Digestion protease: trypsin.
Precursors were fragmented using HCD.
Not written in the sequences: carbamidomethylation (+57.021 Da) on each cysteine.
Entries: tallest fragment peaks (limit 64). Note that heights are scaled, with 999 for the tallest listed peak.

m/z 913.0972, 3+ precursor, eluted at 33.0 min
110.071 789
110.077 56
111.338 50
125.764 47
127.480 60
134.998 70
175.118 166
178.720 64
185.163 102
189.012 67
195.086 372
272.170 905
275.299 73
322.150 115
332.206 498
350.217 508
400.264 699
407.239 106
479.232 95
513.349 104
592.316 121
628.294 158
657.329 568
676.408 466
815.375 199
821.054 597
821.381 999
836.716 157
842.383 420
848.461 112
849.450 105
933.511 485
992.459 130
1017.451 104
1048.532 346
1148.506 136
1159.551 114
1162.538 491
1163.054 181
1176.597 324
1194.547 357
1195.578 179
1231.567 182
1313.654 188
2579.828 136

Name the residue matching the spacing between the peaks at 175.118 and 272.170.
Delta = 97.052; match: proline (P) (residue mass 97.053).

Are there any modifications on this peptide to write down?
Yes, it has oxidation on M11.

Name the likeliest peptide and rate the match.
LVHGGQVNLDM[Oxidation]EDHQDQEYIKPR - 0.99

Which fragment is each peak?
175.12: y1+ | 272.17: y2+ | 400.26: y3+ | 513.35: y4+ | 676.41: y5+ | 933.51: y7+ | 1048.53: y8+ | 1176.60: y9+ | 1313.65: y10+ | 657.33: y10++ | 1194.55: y20++ | 842.38: y21+++ | 350.22: b3+ | 407.24: b4+ | 592.32: b6+ | 1162.54: y20-CH4SO++ | 332.21: b3-H2O+ | 185.16: a2+ | 195.09: int HG | 110.07: Imm-H